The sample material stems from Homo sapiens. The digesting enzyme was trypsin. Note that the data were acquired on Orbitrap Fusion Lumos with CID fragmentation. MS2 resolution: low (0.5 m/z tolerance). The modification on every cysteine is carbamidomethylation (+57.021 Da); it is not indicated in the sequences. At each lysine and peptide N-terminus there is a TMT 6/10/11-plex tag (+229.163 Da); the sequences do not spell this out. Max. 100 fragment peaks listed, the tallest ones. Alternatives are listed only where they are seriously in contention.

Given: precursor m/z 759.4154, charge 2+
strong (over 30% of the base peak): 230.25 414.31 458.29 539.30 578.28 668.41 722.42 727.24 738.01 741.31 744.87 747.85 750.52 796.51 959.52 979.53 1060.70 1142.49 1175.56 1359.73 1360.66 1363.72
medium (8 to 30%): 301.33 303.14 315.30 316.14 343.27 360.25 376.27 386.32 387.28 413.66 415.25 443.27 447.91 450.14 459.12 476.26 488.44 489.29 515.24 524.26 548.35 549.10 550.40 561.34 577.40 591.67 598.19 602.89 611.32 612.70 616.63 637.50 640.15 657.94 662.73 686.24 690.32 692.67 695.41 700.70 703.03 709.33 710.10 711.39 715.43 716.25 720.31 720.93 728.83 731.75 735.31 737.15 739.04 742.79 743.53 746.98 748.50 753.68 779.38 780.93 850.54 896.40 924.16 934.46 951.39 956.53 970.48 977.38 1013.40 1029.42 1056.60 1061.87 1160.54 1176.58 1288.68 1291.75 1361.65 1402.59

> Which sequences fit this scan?
1. LDTYQEYK | 99%

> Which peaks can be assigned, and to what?
y1 +K = 376.27; y2 +Y = 539.30; y3 +E = 668.41; y4 +Q = 796.51; y5 +Y = 959.52; y6 +T = 1060.70; y7 +D = 1175.56; b1 +L = 343.27; b2 +D = 458.29; b4 +TY = 722.42; b5 +Q = 850.54; b6 +E = 979.53; b7 +Y = 1142.49; a1 = 315.30; precursor-H2O^2 = 750.52; b2+i = 459.12; y6+i = 1061.87; y7+i = 1176.58

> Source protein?
tRNA-specific adenosine deaminase 1 (ADAT1, Q9BUB4), residues 463 to 470.

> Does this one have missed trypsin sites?
No missed cleavages.

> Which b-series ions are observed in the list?
b1, b2, b4, b5, b6 and b7.

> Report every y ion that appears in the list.
y1, y2, y3, y4, y5, y6 and y7.